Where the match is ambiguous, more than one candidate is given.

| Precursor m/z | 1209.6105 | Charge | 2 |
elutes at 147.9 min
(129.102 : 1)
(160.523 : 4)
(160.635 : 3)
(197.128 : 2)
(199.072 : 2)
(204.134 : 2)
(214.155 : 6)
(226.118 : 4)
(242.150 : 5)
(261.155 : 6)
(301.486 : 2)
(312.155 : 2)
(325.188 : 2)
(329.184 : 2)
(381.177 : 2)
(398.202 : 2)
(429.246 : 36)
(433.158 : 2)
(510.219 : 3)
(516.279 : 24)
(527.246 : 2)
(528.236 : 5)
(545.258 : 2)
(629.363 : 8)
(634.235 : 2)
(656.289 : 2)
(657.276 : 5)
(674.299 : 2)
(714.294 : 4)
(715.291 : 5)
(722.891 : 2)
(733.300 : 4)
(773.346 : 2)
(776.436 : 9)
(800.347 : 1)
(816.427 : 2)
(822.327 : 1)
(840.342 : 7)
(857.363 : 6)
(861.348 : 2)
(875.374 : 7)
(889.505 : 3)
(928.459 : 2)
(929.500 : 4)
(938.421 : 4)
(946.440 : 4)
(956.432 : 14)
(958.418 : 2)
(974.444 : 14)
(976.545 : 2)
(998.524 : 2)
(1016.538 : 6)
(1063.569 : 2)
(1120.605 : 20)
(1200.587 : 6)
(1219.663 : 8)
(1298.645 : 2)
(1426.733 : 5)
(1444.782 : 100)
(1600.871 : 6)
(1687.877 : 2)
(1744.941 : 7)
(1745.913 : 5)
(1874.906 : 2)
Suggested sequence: QISSEEGSGVPQVGSSLFLSPAGGK (99%)
Mods: none
Chemical formula: C104H168N28O38
Monoisotopic mass: 2417.2074 Da
Cleavages seen: 19 of 24
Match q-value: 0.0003
Protein: HAUS augmin like complex subunit 6 (HAUS6, A0A8V0YWI3)
Location: 94-118
Species: Gallus gallus
Neutral mass: 2417.206 Da
Order not fixed by the main ion series: Q1-I2, S4-E5, P11-Q12, P21-A22, G24-K25
Marked peaks: 129.102: y_1-18; 197.128: internal VP; 204.134: y_2; 214.155: a_2; 226.118: internal PQ; 242.150: b_2; 261.155: y_3; 312.155: b_3-17; 325.188: internal VPQ; 329.184: b_3; 398.202: b_4-18; 429.246: y_5; 433.158: internal SSEE; 516.279: y_6; 527.246: b_5-18; 528.236: b_5-17; 545.258: b_5; 629.363: y_7; 656.289: b_6-18; 657.276: b_6-17; 674.299: b_6; 714.294: b_7-17; 722.891: y_15^2+; 776.436: y_8; 800.347: b_8-18; 857.363: b_9-18; 875.374: b_9; 889.505: y_9; 956.432: b_10-18; 974.444: b_10; 976.545: y_10; 1063.569: y_11; 1120.605: y_12; 1219.663: y_13; 1444.782: y_15; 1600.871: y_17; 1687.877: y_18; 1744.941: y_19

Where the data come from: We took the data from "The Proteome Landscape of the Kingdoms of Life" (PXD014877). Recorded for this sample: organism: Gallus gallus; fraction: high-pH fraction 7. For digestion, trypsin was used. Note that the data were acquired on Q Exactive with HCD fragmentation.